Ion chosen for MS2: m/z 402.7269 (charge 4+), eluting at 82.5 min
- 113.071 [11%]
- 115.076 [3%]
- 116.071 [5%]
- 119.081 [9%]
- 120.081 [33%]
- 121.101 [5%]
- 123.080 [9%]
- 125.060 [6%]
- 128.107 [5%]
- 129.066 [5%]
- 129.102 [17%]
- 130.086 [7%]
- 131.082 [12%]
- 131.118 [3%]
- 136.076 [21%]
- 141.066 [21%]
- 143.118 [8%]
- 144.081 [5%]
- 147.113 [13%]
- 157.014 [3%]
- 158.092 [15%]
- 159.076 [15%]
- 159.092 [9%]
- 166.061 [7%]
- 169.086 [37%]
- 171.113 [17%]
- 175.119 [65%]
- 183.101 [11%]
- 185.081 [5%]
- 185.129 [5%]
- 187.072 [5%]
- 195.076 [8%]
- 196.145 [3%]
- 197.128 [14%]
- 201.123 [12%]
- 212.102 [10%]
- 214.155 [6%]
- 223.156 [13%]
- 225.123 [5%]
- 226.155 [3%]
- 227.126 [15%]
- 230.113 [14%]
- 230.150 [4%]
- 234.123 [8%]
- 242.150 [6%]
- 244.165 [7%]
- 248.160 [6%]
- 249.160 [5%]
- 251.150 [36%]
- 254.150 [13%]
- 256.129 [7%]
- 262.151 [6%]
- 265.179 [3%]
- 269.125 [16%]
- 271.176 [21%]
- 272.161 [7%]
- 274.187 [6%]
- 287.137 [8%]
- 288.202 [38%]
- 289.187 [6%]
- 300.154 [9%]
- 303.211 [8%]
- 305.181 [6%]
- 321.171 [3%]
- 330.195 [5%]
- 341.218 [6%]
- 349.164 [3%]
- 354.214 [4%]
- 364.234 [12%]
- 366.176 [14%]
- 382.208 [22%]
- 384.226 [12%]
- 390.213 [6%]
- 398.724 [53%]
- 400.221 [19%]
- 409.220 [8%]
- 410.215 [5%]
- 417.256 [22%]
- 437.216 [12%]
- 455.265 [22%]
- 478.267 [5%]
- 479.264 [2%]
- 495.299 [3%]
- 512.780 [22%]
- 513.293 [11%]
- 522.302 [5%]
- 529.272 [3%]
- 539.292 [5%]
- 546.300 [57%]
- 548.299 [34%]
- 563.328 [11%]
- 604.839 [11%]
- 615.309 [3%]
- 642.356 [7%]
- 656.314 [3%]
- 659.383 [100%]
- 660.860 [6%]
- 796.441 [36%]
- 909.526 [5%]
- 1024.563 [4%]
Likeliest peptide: LGTQLADLHLENKR
Posterior probability: 0.99
Calculated monoisotopic mass: 1606.8791 Da
Mass error: -0.4 ppm
Intensity explained: 61%
Bond coverage: 12 of 13
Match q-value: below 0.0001
Protein match: Ketosamine-3-kinase (Fn3krp, Q8K274)
Position in protein: 103-116
Protein's organism: Mus musculus
Precursor neutral mass: 1606.878 Da
Peaks accounted for:
175.119 y1
303.211 y2
417.256 y3
546.300 y4
659.383 y5
330.195 y5++
796.441 y6
398.724 y6++
909.526 y7
455.265 y7++
512.780 y8++
548.299 y9++
604.839 y10++
171.113 b2
272.161 b3
400.221 b4
158.092 y1-NH3
529.272 y4-NH3
642.356 y5-NH3
390.213 y6-NH3++
539.292 y9-H2O++
254.150 b3-H2O
382.208 b4-H2O
143.118 a2
244.165 a3
131.082 internal GT-CO
141.066 internal GT-H2O
159.076 internal GT
185.129 internal LA
187.072 internal AD
212.102 internal TQ-H2O
214.155 internal QL-CO
223.156 internal LH-CO
230.113 internal TQ
242.150 internal QL
251.150 internal LH
269.125 internal GTQ-H2O
287.137 internal GTQ
300.154 internal LAD
364.234 internal LHL
366.176 internal DLH
437.216 internal ADLH
479.264 internal DLHL

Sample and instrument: organism=Mus musculus. Sample details: material: whole brain lysate immunoprecipitate; treatment: anti-Gαo IP, GDP; dose: 100 µM nucleotide; extract: gel plug in-gel tryptic digest. The peptides result from digestion with trypsin. Recorded with HCD fragmentation (instrument: Q Exactive Plus).